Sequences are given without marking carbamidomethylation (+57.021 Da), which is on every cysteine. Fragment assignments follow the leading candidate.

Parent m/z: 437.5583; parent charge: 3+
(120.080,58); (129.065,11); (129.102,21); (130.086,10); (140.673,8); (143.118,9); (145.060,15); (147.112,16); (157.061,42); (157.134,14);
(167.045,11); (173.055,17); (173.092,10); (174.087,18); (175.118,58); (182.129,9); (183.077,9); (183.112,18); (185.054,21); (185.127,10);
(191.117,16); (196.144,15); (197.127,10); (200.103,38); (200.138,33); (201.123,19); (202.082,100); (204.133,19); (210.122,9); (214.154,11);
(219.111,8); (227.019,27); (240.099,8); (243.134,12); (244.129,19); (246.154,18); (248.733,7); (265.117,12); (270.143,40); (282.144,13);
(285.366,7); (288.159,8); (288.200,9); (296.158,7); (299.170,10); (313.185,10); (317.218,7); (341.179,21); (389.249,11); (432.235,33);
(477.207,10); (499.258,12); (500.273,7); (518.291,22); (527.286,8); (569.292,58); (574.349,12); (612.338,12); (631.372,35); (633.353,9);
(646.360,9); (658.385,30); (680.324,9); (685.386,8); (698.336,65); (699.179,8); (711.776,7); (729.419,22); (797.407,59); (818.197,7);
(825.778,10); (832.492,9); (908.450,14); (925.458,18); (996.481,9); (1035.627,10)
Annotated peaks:
174.087,a2
175.118,y1
185.054,b2-NH3
202.082,b2
246.154,y2
299.170,internal NLA
313.185,internal LAQ
432.235,y3
569.292,y4
680.324,y5-H2O
698.336,y5
797.407,y6
908.450,y7-NH3
925.458,y7
996.481,y8
Peptide call: SNLAQVEHWAR (99%)
Modified residues: none | Formula: C57H87N19O17 | Calculated mass: 1309.6527 Da | Matched intensity: 35% | Cleavages seen: 9 of 10 | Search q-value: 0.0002 | Protein's organism: Homo sapiens

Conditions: Source species: Homo sapiens. Experimental condition: strain: HepG2-NTCP-K7; material: cell extract; time: 5 min; extract: streptavidin bead pull-down, urea elution. Enzymatic digestion was performed using trypsin. Setup: Orbitrap Exploris 480, HCD.